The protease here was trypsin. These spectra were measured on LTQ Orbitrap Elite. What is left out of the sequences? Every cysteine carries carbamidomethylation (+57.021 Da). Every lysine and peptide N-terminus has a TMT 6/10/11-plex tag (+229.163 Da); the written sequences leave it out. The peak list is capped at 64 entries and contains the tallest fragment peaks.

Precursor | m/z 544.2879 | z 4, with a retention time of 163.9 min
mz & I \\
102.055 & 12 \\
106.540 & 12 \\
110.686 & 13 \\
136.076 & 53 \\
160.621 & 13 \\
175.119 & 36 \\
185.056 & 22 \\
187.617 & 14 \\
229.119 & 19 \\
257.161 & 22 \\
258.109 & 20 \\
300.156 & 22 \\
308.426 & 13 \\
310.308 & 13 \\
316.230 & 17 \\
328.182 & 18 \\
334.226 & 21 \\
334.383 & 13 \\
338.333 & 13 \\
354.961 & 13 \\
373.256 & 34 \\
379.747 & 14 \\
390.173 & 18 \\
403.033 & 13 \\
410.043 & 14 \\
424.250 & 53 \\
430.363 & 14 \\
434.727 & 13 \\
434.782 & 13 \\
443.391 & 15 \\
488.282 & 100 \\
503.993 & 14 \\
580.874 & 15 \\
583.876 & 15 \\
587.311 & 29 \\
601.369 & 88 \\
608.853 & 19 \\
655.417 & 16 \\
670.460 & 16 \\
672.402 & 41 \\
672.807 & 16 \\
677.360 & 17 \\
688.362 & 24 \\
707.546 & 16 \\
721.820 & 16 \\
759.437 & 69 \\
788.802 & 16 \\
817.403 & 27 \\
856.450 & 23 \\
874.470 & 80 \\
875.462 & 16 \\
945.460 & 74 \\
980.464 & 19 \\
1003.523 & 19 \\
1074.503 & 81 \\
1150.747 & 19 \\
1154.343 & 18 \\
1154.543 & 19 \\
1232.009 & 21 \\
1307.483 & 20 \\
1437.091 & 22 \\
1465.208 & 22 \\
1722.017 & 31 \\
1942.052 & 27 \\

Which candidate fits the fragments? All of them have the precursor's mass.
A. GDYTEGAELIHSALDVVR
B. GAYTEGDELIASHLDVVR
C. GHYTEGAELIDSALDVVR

The answer is GHYTEGAELIDSALDVVR, option C.

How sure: 99%
Peaks accounted for:
- 102.055: imm. E
- 136.076: imm. Y
- 175.119: y1
- 229.119: int ID
- 257.161: y2-17
- 258.109: int EGA
- 300.156: int ALD
- 373.256: y3
- 424.250: b2
- 488.282: y4
- 587.311: b3
- 601.369: y5
- 672.402: y6
- 688.362: b4
- 759.437: y7
- 817.403: b5
- 856.450: y8-18
- 874.470: y8
- 945.460: b7
- 1074.503: b8